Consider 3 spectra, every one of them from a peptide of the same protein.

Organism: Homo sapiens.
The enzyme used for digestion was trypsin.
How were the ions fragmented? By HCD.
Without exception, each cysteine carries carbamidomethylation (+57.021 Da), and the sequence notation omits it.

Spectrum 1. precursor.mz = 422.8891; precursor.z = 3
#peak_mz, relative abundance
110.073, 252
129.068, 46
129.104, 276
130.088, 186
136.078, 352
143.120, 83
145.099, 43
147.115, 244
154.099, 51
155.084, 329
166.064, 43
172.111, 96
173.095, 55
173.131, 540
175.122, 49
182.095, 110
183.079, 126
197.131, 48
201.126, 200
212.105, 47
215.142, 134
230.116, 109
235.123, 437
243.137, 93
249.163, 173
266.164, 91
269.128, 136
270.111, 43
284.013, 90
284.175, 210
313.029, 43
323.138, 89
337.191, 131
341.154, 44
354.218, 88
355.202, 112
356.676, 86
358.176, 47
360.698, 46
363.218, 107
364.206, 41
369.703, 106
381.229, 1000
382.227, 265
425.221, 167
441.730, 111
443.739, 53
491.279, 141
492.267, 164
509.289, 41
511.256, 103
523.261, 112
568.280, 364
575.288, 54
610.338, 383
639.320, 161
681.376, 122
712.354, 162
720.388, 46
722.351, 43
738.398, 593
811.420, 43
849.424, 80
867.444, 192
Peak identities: 147.115: y1, 284.175: y2, 381.229: y3, 509.289: y4, 610.338: y5, 681.376: y6, 738.398: y7, 369.703: y7²⁺, 867.444: y8, 129.104: y1-H2O, 130.088: y1-NH3, 266.164: y2-H2O, 363.218: y3-H2O, 364.206: y3-NH3, 491.279: y4-H2O, 492.267: y4-NH3, 720.388: y7-H2O, 360.698: y7-H2O²⁺, 849.424: y8-H2O, 425.221: y8-H2O²⁺, 182.095: b2-H2O, 183.079: b2-NH3, 269.128: b3-H2O, 270.111: b3-NH3, 511.256: b5-H2O, 568.280: b6-H2O, 639.320: b7-H2O, 172.111: a2, 129.068: int(GA), 145.099: int(AT-CO), 155.084: int(AT-H2O), 173.095: int(AT), 173.131: int(SL-CO), 201.126: int(SL), 212.105: int(TQ-H2O), 215.142: int(LE-CO), 230.116: int(TQ), 235.123: int(PH), 243.137: int(LE), 358.176: int(GATQ), 110.073: imm H
Shortlist:
* QASLEGATQPHK (high)

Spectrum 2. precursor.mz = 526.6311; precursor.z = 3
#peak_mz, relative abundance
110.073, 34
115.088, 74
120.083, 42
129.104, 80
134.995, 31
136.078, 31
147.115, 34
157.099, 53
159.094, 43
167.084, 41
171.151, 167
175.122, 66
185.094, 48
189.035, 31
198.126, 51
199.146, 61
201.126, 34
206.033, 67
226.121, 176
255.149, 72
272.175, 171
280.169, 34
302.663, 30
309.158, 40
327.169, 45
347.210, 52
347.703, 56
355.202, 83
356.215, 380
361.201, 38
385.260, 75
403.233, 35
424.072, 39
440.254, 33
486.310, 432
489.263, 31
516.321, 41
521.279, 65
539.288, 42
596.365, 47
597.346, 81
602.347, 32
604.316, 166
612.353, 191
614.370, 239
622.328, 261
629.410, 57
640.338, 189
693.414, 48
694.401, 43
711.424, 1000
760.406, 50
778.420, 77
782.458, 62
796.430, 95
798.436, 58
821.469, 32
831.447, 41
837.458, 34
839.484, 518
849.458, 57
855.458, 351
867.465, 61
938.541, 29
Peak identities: 175.122: y1, 272.175: y2, 385.260: y3, 486.310: y4, 614.370: y5, 711.424: y6, 356.215: y6²⁺, 782.458: y7, 839.484: y8, 612.353: y12²⁺, 185.094: b2, 355.202: b4, 539.288: b6, 640.338: b7, 796.430: b9, 867.465: b10, 255.149: y2-NH3, 596.365: y5-H2O, 597.346: y5-NH3, 693.414: y6-H2O, 694.401: y6-NH3, 347.210: y6-H2O²⁺, 347.703: y6-NH3²⁺, 821.469: y8-H2O, 167.084: b2-H2O, 280.169: b3-H2O, 521.279: b6-H2O, 622.328: b7-H2O, 778.420: b9-H2O, 849.458: b10-H2O, 157.099: a2, 198.126: int(PQ-CO), 201.126: int(SL), 226.121: int(PQ), 309.158: int(PQT-H2O), 327.169: int(PQT), 440.254: int(PQTL)
Shortlist:
* PSLGPSTVGAPQTLPR (high)

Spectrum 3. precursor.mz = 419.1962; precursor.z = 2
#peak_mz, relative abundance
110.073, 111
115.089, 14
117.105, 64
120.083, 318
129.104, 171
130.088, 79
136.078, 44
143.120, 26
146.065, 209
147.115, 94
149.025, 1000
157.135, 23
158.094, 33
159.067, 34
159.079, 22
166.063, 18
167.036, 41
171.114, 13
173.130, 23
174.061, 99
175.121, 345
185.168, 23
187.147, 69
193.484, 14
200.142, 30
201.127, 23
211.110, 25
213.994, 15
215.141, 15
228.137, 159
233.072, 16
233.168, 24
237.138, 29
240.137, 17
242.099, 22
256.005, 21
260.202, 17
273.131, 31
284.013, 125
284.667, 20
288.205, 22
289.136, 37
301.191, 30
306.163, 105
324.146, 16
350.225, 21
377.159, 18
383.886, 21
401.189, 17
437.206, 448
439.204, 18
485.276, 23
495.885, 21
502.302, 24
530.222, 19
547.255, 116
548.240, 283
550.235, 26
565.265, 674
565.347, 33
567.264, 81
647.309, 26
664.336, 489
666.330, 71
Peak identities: 175.121: y1, 306.163: y2, 437.206: y3, 565.265: y4, 664.336: y5, 174.061: b1, 273.131: b2, 401.189: b3, 158.094: y1-NH3, 289.136: y2-NH3, 547.255: y4-H2O, 548.240: y4-NH3, 647.309: y5-NH3, 146.065: a1, 200.142: int(VQ-CO), 228.137: int(VQ)
Shortlist:
* (ac)-MVQMMR (high)

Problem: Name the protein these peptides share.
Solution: Omega-hydroxyceramide transacylase (PNPLA1, Q8N8W4).

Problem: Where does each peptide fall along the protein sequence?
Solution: MVQMMR (96-101), QASLEGATQPHK (301-312), PSLGPSTVGAPQTLPR (425-440).

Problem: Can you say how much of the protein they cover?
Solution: Coverage: 34 of 532 residues, 6%.